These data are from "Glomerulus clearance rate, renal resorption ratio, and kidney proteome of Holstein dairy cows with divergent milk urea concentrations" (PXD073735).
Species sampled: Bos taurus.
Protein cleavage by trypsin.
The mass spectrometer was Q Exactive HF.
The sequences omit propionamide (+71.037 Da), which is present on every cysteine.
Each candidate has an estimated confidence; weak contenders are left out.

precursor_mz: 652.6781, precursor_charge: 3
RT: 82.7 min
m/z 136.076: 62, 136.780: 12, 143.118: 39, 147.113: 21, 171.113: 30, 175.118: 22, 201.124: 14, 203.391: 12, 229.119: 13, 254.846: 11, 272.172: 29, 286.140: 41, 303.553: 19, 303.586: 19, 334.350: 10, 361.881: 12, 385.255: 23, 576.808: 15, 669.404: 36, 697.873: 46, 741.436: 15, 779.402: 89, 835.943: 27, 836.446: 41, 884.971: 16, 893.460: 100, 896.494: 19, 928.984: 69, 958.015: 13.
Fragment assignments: y1 +R 175.118, y2 +P 272.172, y3 +I 385.255, y6 +GNI 669.404, y12²⁺ 697.873, y13²⁺ +Y 779.402, y14²⁺ +L 835.943, y15²⁺ +D 893.460, y16²⁺ +A 928.984, b2 +VA 171.113, b3 +D 286.140, a2 143.118, internal DL-CO 201.124, internal DL 229.119, imm(Y) 136.076, y14²⁺ isotope 836.446
ID: VADLYELVQYAGNIIPR and a sodium ion in place of a proton (+21.982 Da), position not fixed by the fragments 90%